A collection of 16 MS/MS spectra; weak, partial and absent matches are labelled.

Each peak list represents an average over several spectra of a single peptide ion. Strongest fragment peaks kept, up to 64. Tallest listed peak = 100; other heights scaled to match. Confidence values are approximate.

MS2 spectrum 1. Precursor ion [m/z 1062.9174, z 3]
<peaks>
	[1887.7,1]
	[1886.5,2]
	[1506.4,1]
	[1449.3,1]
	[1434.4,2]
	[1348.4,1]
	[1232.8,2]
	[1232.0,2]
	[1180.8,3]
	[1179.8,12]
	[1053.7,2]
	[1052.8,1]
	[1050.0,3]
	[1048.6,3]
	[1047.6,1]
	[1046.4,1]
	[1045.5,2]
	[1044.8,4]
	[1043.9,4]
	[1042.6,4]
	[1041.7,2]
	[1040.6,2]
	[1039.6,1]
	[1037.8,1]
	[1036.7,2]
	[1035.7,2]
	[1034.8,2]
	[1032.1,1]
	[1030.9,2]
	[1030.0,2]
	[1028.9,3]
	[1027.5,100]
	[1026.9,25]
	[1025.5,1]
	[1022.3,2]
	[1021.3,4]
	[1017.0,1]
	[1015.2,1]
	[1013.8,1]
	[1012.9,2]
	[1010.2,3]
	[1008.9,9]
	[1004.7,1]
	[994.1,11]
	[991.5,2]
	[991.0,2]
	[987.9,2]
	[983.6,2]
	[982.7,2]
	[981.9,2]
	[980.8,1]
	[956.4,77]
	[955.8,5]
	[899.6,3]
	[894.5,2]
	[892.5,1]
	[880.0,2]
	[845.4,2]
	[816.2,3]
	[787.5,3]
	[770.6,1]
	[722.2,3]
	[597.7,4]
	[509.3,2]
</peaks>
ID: AMLANNVLAVLGGALM(ox)GLANAAASYEILILGR
Match probability: 0.45
Alternatives: AM(ox)LANNVLAVLGGALMGLANAAASYEILILGR 0.15; something unlisted 0.40
Assigned peaks (first sequence): 1027.5 is b22^2; 956.4 is b20^2; 1045.5 is y9-18; 981.9 is y19^2; 991.5 is b21^2; 1046.4 is y9-18 M+1

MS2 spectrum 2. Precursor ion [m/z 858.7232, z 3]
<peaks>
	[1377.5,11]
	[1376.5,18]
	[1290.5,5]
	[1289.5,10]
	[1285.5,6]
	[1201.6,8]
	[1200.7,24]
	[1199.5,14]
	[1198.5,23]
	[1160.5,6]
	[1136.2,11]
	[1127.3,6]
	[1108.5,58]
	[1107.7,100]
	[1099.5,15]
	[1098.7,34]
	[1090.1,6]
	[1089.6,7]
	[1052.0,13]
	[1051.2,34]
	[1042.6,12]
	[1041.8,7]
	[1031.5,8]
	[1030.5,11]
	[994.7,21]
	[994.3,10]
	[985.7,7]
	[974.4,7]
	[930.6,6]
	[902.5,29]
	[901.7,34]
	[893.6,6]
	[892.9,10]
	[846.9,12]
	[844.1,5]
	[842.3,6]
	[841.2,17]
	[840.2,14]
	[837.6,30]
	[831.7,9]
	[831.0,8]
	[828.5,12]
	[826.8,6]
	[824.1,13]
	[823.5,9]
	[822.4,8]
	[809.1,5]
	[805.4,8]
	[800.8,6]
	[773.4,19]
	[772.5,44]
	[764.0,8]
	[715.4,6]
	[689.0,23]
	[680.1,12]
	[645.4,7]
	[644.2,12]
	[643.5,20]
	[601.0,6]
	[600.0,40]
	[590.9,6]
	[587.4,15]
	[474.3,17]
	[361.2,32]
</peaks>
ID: DSDRVAQSDGEESPAEEGQLLGER
Match probability: 0.99
Assigned peaks: 1107.7 is b21^2; 600.0 is y11^2; 1098.7 is b21-18^2; 1051.2 is y20^2 or b20^2; 361.2 is y3; 837.6 is b16^2; 1200.7 is b23^2; 1198.5 is y11; 689.0 is b13^2; 994.7 is b19^2; 643.5 is y12^2; 1376.5 is b13; 474.3 is y4 or b4; 587.4 is y5; 1199.5 is y11 M+1; 828.5 is b16-18^2; 680.1 is b13-18^2; 644.2 is b6; 1377.5 is b13 M+1; 1136.2 is b22^2; 1030.5 is y9; 1289.5 is b12; 892.9 is b17-18^2 or y17-18^2; 974.4 is b9; 1285.5 is y12; 930.6 is b18^2; 1160.5 is b11; 715.4 is y6; 800.8 is y15^2; 1290.5 is b12 M+1

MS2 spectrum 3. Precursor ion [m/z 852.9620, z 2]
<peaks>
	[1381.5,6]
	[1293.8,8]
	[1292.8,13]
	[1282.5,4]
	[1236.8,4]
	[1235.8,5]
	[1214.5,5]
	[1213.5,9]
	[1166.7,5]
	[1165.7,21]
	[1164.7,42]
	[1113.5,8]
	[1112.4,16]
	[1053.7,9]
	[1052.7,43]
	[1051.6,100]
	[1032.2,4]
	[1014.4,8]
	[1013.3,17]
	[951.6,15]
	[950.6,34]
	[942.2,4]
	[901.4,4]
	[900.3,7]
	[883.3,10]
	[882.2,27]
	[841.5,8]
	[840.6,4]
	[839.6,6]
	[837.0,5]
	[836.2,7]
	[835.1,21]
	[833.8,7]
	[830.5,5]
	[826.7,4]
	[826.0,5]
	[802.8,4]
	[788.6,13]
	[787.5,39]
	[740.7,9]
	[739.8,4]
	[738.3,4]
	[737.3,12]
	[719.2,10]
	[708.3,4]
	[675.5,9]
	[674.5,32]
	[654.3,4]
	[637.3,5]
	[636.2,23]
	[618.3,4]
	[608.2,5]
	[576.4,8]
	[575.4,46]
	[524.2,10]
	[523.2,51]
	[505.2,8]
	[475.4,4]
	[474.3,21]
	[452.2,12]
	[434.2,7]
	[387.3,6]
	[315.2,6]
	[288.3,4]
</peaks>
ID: EPGEGAITYLVTSVLR
Match probability: 0.99
Assigned peaks: 1051.6 is y9; 523.2 is b6-18; 575.4 is y5; 1052.7 is y9 M+1; 1164.7 is y10; 787.5 is y7; 950.6 is y8; 674.5 is y6; 636.2 is b7-18; 474.3 is y4; 1165.7 is y10 M+1; 951.6 is y8 M+1; 1292.8 is y12; 452.2 is b5-18; 737.3 is b8-18; 524.2 is b6-18 M+1; 675.5 is y6 M+1; 576.4 is y5 M+1; 1293.8 is y12 M+1; 387.3 is y3; 1235.8 is y11; 654.3 is b7; 738.3 is b8-18 M+1; 288.3 is y2; 475.4 is y4 M+1; 1236.8 is y11 M+1; 618.3 is y11^2

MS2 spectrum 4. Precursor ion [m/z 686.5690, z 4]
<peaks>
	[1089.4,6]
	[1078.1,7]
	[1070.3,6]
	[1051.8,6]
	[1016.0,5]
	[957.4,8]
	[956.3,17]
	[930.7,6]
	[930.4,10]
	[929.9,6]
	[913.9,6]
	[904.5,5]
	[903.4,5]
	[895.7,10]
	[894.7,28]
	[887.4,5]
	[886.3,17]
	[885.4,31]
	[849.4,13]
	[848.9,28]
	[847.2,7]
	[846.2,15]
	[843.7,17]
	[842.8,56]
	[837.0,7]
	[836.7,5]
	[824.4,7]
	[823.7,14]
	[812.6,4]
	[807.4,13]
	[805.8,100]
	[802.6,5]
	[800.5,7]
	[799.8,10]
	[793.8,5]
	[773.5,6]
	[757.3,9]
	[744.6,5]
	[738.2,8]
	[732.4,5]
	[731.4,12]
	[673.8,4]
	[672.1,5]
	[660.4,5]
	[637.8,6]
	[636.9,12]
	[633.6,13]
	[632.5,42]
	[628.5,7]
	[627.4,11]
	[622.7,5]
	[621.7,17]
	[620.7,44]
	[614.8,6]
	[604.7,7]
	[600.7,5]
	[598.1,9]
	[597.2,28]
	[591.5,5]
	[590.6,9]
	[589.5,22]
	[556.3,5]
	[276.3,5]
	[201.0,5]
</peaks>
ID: AEEPSKAGDAPSEEKKGEGDAAPSEEK
Match probability: 0.99
Assigned peaks: 805.8 is y24^3; 620.7 is y18^3; 885.4 is b9; 894.7 is y17^2; 589.5 is y5; 886.3 is b9 M+1; 956.3 is b10; 846.2 is y16^2 or y8; 823.7 is b25^3; 731.4 is y7; 930.4 is y18^2; 590.6 is y5 M+1; 957.4 is b10 M+1; 738.2 is y14^2 or y22-18^3; 1078.1 is b22^2; 1089.4 is y11; 1016.0 is y20^2; 660.4 is y6; 903.4 is y9; 201.0 is b2; 276.3 is y2; 732.4 is y7 M+1; 802.6 is y15^2

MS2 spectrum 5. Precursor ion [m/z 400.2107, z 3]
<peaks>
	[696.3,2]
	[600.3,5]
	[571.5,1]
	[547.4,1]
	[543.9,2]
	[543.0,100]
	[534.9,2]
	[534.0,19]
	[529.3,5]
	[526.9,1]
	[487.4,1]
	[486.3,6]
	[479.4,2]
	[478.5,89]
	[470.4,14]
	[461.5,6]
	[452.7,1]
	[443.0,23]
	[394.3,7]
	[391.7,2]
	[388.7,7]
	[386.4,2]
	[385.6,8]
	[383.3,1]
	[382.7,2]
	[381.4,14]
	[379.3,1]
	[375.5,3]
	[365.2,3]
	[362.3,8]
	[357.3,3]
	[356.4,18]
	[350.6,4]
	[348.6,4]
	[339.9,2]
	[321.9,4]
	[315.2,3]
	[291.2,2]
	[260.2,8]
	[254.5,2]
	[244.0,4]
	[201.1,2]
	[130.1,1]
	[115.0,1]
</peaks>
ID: GGEANQRPELK
Match probability: 0.99
Assigned peaks: 543.0 is y9^2; 478.5 is y8^2; 443.0 is y7^2; 534.0 is y9-18^2; 470.4 is b9^2; 381.4 is y10^3; 260.2 is y2; 486.3 is y4; 244.0 is b3; 321.9 is y5^2; 315.2 is b4; 487.4 is y4 M+1

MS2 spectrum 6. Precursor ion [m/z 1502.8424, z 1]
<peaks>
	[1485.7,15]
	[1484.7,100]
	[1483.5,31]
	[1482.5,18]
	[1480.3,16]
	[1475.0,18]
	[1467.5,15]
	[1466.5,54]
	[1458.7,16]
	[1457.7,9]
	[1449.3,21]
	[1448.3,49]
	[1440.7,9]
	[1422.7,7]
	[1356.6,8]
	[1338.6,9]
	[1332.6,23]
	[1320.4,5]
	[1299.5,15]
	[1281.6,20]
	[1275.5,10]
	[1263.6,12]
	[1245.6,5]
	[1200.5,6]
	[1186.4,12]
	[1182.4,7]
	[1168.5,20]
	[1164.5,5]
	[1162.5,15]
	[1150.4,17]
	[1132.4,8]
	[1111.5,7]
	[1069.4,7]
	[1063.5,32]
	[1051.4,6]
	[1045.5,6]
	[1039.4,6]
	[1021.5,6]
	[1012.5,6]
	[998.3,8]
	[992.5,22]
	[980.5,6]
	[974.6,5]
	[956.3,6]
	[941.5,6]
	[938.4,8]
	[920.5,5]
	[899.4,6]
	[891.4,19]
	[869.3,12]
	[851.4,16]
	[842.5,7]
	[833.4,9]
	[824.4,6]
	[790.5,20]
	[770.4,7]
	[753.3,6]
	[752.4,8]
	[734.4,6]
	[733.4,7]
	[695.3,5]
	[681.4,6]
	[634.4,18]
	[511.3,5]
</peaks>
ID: AVGIVATTGVSTEIGK
Match probability: 0.99
Assigned peaks: 1484.7 is p-18; 1063.5 is y11; 1332.6 is y14; 992.5 is y10; 1168.5 is b13-18; 790.5 is y8; 1281.6 is b14-18; 891.4 is y9; 634.4 is y6; 851.4 is b10-18; 1299.5 is b14; 1162.5 is y12; 869.3 is b10; 1186.4 is b13; 1275.5 is y13; 1338.6 is b15-18; 752.4 is b9-18; 938.4 is b11-18; 695.3 is b8-18

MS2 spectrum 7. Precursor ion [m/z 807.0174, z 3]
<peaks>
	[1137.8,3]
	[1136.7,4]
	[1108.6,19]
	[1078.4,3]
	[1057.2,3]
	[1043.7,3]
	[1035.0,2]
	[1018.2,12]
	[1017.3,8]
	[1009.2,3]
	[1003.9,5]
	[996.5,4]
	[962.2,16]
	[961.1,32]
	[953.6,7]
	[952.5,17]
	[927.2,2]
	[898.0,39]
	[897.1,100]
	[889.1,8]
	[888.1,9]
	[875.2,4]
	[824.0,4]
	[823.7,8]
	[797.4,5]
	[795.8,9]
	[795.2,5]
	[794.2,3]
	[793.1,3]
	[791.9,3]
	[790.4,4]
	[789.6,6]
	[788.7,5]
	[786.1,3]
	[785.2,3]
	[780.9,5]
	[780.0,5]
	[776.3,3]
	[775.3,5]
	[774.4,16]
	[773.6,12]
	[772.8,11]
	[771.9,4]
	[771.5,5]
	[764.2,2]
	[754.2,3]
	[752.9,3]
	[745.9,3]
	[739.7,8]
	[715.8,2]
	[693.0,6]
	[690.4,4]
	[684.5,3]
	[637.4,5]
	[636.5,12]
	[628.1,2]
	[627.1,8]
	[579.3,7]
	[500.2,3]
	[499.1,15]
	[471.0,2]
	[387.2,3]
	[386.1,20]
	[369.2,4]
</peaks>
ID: C(pyrocam)NQLQFTC(cam)LNGHC(cam)INQDWK
Match probability: 0.99
Assigned peaks: 897.1 is y14^2; 961.1 is y15^2; 386.1 is b3; 774.4 is b6; 499.1 is b4; 636.5 is y10^2; 772.8 is y12^2; 888.1 is y14-18^2; 1017.3 is b8-18 or y16^2; 579.3 is y9^2; 693.0 is y11^2; 775.3 is b6 M+1; 875.2 is b7; 690.4 is y5; 387.2 is b3 M+1; 500.2 is b4 M+1

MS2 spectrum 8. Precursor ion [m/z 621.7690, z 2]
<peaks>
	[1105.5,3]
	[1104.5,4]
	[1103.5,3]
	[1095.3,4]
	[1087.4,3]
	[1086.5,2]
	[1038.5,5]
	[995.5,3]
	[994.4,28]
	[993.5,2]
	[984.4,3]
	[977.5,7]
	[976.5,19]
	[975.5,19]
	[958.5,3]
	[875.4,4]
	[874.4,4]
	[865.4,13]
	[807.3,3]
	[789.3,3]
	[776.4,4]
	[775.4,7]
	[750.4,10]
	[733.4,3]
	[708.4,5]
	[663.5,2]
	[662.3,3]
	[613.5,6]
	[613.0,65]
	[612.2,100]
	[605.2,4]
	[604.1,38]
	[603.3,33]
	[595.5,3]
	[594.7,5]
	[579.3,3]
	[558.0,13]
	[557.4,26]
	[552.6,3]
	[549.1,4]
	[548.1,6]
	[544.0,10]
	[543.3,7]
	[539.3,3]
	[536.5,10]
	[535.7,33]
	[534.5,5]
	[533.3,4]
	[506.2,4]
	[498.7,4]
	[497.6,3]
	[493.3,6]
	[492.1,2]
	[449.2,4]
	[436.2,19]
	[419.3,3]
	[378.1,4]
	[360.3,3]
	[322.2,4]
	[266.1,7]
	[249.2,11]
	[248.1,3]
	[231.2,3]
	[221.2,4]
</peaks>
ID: FTEDQSVC(cam)EK
Match probability: 0.99
Assigned peaks: 603.3 is b5-18; 994.4 is y8; 436.2 is y3; 865.4 is y7; 249.2 is b2; 750.4 is y6; 493.3 is b4; 708.4 is b6; 221.2 is a2; 995.5 is y8 M+1; 360.3 is b3-18; 733.4 is y6-17; 789.3 is b7-18; 419.3 is y3-17; 231.2 is b2-18

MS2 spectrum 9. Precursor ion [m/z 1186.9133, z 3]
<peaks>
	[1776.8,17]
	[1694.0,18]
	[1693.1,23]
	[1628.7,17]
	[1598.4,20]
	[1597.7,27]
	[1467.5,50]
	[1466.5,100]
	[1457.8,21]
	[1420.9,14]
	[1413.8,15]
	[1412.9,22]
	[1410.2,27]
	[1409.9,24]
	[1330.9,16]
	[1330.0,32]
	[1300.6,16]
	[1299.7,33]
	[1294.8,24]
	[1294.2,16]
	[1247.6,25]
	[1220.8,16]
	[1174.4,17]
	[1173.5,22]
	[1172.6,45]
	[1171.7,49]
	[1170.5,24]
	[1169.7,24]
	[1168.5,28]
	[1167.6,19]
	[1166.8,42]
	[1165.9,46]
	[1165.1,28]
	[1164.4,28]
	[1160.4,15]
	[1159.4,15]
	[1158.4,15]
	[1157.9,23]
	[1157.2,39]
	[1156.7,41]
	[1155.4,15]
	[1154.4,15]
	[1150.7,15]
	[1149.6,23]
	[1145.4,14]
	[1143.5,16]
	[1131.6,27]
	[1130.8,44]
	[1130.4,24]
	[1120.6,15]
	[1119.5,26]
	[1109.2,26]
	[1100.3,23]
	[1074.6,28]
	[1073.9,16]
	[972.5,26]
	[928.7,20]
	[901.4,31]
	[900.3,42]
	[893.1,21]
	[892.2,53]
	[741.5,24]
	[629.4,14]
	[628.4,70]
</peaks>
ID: DHLPPPGEETLILM(ox)C(cam)GPPPMIQFAC(cam)LPNLER
Match probability: 0.60
Alternatives: DHLPPPGEETLILMC(cam)GPPPM(ox)IQFAC(cam)LPNLER 0.40
Assigned peaks (first sequence): 1466.5 is b26^2; 628.4 is y5; 892.2 is y15^2; 1130.8 is y19^2; 1156.7 is b21^2; 1299.7 is b12; 1330.0 is b24^2; 1168.5 is b11-18; 1597.7 is y28^2; 972.5 is y8 or b9; 1119.5 is y9; 1247.6 is y10; 1409.9 is b25^2; 741.5 is y6; 1169.7 is b11-18 M+1; 1100.3 is b20^2; 1693.1 is b30^2; 1412.9 is b13; 928.7 is b17-18^2; 1776.8 is b16; 1073.9 is y18^2; 1220.8 is b22^2; 1294.2 is y22^2 or b23^2; 1300.6 is b12 M+1; 1120.6 is y9 M+1; 1413.8 is b13 M+1

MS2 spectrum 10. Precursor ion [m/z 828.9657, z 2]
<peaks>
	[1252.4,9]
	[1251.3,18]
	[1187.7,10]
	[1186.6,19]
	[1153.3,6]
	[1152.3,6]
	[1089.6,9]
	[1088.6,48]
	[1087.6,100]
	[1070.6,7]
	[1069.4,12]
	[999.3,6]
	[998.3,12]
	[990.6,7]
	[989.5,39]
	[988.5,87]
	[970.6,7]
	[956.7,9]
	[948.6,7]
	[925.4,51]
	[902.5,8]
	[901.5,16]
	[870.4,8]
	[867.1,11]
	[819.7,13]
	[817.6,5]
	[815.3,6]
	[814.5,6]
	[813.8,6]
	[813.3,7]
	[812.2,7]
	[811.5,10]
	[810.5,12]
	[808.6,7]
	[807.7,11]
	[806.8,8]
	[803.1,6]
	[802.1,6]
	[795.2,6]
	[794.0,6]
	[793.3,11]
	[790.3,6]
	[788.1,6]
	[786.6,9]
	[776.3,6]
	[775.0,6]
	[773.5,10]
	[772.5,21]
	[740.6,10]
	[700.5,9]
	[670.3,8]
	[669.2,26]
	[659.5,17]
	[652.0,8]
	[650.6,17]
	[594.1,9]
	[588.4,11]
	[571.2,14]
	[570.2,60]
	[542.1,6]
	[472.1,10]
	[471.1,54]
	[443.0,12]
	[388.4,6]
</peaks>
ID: C(pyrocam)VDLVVSELATVIKK
Match probability: 0.99
Assigned peaks: 1087.6 is y10; 988.5 is y9; 570.2 is b5; 471.1 is b4; 1088.6 is y10 M+1; 989.5 is y9 M+1; 669.2 is b6; 772.5 is y7; 1186.6 is y11; 650.6 is y12^2; 659.5 is y6; 901.5 is y8; 571.2 is b5 M+1; 819.7 is p-18^2; 998.3 is b9; 1069.4 is b10; 588.4 is y5; 773.5 is y7 M+1; 1187.7 is y11 M+1; 472.1 is b4 M+1; 902.5 is y8 M+1; 670.3 is b6 M+1; 970.6 is y9-18; 542.1 is a5; 999.3 is b9 M+1

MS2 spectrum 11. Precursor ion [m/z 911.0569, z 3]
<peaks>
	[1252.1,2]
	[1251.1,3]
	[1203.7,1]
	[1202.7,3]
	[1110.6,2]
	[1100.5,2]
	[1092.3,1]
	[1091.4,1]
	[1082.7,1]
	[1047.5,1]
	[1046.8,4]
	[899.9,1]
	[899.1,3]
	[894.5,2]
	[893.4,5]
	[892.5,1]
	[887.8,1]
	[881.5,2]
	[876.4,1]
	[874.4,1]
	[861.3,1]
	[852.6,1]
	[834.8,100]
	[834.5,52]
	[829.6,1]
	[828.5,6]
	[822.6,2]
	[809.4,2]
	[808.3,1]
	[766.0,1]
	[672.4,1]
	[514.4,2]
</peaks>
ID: ETPPSQDQSGSSSSHEDTSDSAPELR
Match probability: 0.90
Assigned peaks: 834.8 is y24^3; 828.5 is y24-18^3; 1046.8 is y20^2; 1251.1 is y24^2; 1202.7 is y23^2; 514.4 is y4

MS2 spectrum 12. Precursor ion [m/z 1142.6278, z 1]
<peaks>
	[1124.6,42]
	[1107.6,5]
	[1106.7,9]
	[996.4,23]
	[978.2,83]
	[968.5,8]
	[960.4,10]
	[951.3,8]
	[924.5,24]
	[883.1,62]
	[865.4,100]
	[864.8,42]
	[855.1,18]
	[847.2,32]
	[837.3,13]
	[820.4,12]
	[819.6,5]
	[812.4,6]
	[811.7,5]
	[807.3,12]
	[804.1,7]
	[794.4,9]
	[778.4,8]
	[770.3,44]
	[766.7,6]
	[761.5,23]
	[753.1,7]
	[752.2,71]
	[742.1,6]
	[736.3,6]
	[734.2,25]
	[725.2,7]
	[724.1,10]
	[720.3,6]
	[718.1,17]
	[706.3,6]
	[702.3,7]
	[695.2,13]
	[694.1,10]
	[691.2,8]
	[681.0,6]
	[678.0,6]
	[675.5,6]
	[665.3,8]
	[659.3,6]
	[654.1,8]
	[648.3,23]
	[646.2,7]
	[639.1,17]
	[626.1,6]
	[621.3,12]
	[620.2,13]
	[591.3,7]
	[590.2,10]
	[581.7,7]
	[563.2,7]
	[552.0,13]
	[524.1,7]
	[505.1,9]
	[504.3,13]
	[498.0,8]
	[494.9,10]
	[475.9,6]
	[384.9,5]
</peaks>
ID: AFYLGSMLIK
Match probability: 0.99
Assigned peaks: 865.4 is b8-18; 978.2 is b9-18; 752.2 is b7-18; 883.1 is b8; 770.3 is b7; 1124.6 is p-18; 924.5 is y8; 761.5 is y7; 996.4 is b9; 648.3 is y6; 639.1 is b6; 552.0 is b5; 504.3 is y4; 968.5 is a9; 753.1 is b7-18 M+1

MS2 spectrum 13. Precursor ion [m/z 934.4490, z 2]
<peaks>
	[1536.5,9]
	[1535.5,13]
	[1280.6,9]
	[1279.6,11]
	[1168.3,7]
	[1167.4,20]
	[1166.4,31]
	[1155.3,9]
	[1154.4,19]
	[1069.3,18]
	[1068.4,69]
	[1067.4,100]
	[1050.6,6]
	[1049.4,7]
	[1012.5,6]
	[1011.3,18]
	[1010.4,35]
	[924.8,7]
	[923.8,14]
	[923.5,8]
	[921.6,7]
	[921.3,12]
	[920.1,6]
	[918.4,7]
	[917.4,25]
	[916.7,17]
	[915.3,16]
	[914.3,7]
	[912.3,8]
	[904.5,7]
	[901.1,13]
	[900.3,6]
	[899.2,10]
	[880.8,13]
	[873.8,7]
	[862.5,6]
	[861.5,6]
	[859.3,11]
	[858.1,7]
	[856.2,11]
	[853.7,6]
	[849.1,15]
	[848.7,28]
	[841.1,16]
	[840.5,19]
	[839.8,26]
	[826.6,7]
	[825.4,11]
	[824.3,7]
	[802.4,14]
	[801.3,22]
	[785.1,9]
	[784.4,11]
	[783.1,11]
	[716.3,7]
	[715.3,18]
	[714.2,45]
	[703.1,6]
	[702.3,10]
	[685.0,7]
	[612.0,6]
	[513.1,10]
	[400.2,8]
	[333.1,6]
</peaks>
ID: GDQC(cam)QLVGPAQPFHWK
Match probability: 0.99
Assigned peaks: 1067.4 is y9; 1068.4 is y9 M+1; 714.2 is y5; 1010.4 is y8; 1166.4 is y10; 801.3 is b7; 1167.4 is y10 M+1; 1154.4 is b11; 1011.3 is y8 M+1; 715.3 is y5 M+1; 802.4 is b7 M+1; 1535.5 is b14; 783.1 is b7-18; 1279.6 is y11; 784.4 is y13^2; 702.3 is b6; 1155.3 is b11 M+1; 1536.5 is b14 M+1; 1280.6 is y11 M+1; 824.3 is y6-18; 1049.4 is y9-18; 685.0 is b6-17; 333.1 is y2

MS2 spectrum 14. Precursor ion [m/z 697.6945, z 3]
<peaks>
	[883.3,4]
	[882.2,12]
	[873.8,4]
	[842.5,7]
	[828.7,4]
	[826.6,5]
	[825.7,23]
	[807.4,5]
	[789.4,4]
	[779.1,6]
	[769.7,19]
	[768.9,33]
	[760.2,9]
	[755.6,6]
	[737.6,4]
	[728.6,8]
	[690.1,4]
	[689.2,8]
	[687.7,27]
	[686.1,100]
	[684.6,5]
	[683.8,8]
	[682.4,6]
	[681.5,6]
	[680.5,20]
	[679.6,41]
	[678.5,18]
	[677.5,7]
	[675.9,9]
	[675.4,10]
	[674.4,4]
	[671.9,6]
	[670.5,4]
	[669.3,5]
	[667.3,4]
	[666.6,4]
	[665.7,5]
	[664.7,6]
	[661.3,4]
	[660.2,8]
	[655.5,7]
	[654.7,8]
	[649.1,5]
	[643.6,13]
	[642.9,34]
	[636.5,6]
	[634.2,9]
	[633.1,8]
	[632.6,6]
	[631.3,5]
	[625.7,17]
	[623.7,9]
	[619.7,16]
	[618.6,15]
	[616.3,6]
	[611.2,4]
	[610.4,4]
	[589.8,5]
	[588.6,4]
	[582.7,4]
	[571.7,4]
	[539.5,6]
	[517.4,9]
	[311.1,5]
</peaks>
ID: EAQLIHDRNTASHTVATAR
Match probability: 0.99
Assigned peaks: 642.9 is y12^2; 768.9 is y14^2; 825.7 is y15^2; 618.6 is y6; 882.2 is y16^2; 675.4 is b6-17; 517.4 is y5; 728.6 is b13-18^2; 842.5 is y8; 807.4 is b7; 311.1 is b3-18; 674.4 is b6-18; 789.4 is b7-18

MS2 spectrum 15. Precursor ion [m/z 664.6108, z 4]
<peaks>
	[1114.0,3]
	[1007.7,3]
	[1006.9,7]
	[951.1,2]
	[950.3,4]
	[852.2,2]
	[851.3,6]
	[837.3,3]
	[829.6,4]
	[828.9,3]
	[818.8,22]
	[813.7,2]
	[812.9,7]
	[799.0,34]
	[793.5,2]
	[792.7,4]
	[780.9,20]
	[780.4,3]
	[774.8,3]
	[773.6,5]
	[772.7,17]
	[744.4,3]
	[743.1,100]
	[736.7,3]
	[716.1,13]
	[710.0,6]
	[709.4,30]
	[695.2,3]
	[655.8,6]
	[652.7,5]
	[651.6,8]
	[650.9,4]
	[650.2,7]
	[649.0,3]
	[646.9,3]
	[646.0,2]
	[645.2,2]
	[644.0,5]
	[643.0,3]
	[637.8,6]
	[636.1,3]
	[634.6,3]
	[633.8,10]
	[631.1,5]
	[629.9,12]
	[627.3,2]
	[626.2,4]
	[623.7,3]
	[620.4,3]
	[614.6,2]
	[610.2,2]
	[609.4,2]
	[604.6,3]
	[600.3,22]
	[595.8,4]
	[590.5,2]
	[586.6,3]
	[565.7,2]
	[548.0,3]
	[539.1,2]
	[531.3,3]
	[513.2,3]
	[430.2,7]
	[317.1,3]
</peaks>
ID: DSNLTLLNQLLLGLQQDLHHNQK
Match probability: 0.99
Assigned peaks: 743.1 is y19^3; 709.4 is y18^3; 818.8 is y21^3 or b15^2; 780.9 is y20^3; 772.7 is y13^2; 716.1 is y12^2; 633.8 is y16^3; 430.2 is b4; 531.3 is b5; 513.2 is b5-18; 317.1 is b3

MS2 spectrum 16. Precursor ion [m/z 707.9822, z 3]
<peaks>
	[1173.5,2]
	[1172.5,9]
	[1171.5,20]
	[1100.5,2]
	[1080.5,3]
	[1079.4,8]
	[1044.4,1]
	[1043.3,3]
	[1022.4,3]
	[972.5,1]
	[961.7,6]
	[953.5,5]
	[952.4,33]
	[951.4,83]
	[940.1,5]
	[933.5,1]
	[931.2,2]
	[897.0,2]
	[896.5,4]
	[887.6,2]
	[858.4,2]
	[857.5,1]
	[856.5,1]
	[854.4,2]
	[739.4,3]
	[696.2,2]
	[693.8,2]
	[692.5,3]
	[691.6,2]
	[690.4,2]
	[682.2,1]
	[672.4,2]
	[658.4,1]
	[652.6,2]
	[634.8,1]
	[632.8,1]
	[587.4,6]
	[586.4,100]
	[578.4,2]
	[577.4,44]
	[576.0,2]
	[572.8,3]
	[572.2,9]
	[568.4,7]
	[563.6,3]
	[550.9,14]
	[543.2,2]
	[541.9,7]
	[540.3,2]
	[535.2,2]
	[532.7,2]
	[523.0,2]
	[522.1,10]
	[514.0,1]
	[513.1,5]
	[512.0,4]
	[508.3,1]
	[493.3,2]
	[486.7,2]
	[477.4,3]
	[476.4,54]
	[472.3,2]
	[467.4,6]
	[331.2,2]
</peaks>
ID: AEGEREGEGGAGAPDSSSFSPK
Match probability: 0.99
Assigned peaks: 586.4 is b13^2; 951.4 is y9; 476.4 is y9^2; 577.4 is b13-18^2; 952.4 is y9 M+1; 1171.5 is b13; 550.9 is b12^2; 522.1 is b11^2; 1172.5 is b13 M+1; 1079.4 is y11; 940.1 is b20^2; 896.5 is b19^2; 739.4 is y7; 1080.5 is y11 M+1; 1022.4 is y10; 1043.3 is b11; 692.5 is b15^2; 858.4 is b8; 854.4 is y8; 1100.5 is b12; 1044.4 is b11 M+1

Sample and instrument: In terms of species, the sample is from Rattus norvegicus. Fragmentation used: CID. Fragment m/z values are accurate only to about 0.5.